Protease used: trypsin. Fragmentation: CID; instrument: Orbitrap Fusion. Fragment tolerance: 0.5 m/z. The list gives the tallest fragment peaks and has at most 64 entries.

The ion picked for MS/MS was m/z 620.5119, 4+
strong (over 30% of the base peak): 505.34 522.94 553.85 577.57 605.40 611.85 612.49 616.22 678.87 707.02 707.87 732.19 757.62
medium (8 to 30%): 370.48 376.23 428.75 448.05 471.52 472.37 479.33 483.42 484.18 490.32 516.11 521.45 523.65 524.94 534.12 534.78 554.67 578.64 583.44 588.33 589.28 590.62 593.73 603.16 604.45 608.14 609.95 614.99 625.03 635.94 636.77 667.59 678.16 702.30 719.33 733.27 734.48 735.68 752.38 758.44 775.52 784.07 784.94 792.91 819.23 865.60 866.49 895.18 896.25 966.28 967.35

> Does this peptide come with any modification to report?
Yes, the peptide carries carbamidomethylation on C4, carbamidomethylation on C12, carbamidomethylation on C13, carbamidomethylation on C15 and a TMT 6/10/11-plex tag on K18.

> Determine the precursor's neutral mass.
First m/z − 1.00728, then × 4: 2478.018 Da.

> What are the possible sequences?
HAFC[Carbamidomethyl]TDYATGFC[Carbamidomethyl]C[Carbamidomethyl]HC[Carbamidomethyl]QSK[TMT6plex]
Reliability: 99%

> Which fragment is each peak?
- y1, 376.23
- y10+++, 505.34
- b4, 516.11
- b9++, 534.12
- b10-H2O++, 553.85
- precursor-H2O++++, 616.22
- y9++, 707.02
- b6, 732.19
- y10++, 757.62
- y11++, 792.91
- b8, 966.28